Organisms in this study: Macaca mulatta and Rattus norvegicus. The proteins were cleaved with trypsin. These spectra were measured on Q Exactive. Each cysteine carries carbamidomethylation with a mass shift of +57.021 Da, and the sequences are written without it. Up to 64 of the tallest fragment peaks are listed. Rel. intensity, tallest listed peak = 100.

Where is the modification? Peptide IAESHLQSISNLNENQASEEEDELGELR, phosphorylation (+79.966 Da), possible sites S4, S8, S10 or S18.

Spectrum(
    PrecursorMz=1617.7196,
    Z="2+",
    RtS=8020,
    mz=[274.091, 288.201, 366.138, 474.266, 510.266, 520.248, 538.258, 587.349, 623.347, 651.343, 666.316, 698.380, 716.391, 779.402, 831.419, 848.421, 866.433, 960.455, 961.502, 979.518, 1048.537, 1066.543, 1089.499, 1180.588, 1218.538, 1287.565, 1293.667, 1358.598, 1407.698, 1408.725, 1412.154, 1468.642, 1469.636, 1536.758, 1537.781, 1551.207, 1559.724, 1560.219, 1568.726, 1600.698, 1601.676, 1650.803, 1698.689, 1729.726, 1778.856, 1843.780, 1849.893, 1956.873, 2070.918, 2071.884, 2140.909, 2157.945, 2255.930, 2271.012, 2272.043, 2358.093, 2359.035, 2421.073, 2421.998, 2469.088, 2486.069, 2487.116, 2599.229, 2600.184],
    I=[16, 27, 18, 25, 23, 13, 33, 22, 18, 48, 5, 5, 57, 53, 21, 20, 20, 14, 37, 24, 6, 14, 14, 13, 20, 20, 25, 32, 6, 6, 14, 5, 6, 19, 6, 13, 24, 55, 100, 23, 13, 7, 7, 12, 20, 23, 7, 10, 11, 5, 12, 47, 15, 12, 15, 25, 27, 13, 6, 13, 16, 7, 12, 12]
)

ion(s): b12 at 1293.667, b14 at 1536.758 and b16 at 1778.856 | fits: S18 | does not fit: S10. For b9 at 979.518, b12 at 1293.667 and b16 at 1778.856, S18 gives a match and placement on S8 gives none. S18 fits b5 at 538.258, b6 at 651.343 and b7 at 779.402; the alternative, S4, fails to. S18 carries the modification: IAESHLQSISNLNENQAS[+79.9663]EEEDELGELR.

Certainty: very high, 99%
Fragment assignments: 288.201: y2 | 474.266: y4 | 510.266: a5 | 520.248: b5-H2O | 538.258: b5 | 587.349: y5 | 623.347: a6 | 651.343: b6 | 698.380: y6-H2O | 716.391: y6 | 779.402: b7 | 831.419: y7 | 848.421: b8-H2O | 866.433: b8 | 960.455: y8 | 961.502: b9-H2O | 979.518: b9 | 1048.537: b10-H2O | 1066.543: b10 | 1089.499: y9 | 1180.588: b11 | 1218.538: y10 | 1287.565: y11-H3PO4 | 1293.667: b12 | 1358.598: y12-H3PO4 | 1412.154: y25-H3PO4 2+ | 1536.758: b14 | 1568.726: p-H3PO4 2+ | 1600.698: y14-H3PO4 | 1650.803: b15 | 1698.689: y14 | 1729.726: y15-H3PO4 | 1778.856: b16 | 1843.780: y16-H3PO4 | 1849.893: b17 | 1956.873: y17-H3PO4 | 2070.918: y18-H3PO4 | 2157.945: y19-H3PO4 | 2255.930: y19 | 2271.012: y20-H3PO4 | 2421.073: b22-H3PO4 | 2599.229: y23-H3PO4